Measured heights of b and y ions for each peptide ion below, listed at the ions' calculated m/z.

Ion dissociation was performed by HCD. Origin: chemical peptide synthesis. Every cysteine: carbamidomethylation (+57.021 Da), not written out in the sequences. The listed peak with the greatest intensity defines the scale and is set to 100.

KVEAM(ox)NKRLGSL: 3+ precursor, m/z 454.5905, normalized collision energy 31
132.102	22	y_1
219.134	8	y_2
228.171	4	b_2
337.221	3	y_6 2+
357.213	2	b_3
394.243	4	y_7 2+
409.215	2	b_7 2+
428.250	16	b_4
467.761	6	y_8 2+
503.279	20	y_9 2+
545.341	17	y_5
567.800	63	y_10 2+
572.319	4	b_10 2+
615.835	7	b_11 2+
617.335	100	y_11 2+
673.436	5	y_6
787.478	7	y_7
1005.551	3	y_9

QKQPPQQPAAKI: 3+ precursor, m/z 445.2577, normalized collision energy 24
132.102	5	y_1
250.166	22	y_5 2+
257.161	2	b_2
260.197	6	y_2
290.166	6	b_5 2+
331.234	5	y_3
354.195	15	b_6 2+
385.219	8	b_3
402.271	4	y_4
418.225	15	b_7 2+
426.751	4	y_8 2+
475.277	19	y_9 2+
482.272	3	b_4
499.324	100	y_5
537.788	2	b_10 2+
539.306	2	y_10 2+
579.325	6	b_5
601.836	4	b_11 2+
603.354	6	y_11 2+
627.382	9	y_6
707.383	11	b_6
755.441	3	y_7
852.494	2	y_8
949.547	3	y_9

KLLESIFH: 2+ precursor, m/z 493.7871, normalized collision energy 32
156.077	100	y_1
242.186	9	b_2
303.145	61	y_2
355.270	6	b_3
416.229	7	y_3
484.313	3	b_4
503.261	19	y_4
571.345	5	b_5
632.304	22	y_5
684.429	8	b_6
745.388	65	y_6
831.497	11	b_7
858.472	36	y_7

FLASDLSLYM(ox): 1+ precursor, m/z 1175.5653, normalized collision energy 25
166.053	50	y_1
329.117	100	y_2
442.201	31	y_3
529.233	37	y_4
534.256	50	b_5
642.317	29	y_5
647.340	58	b_6
734.372	87	b_7
847.456	65	b_8
1010.519	92	b_9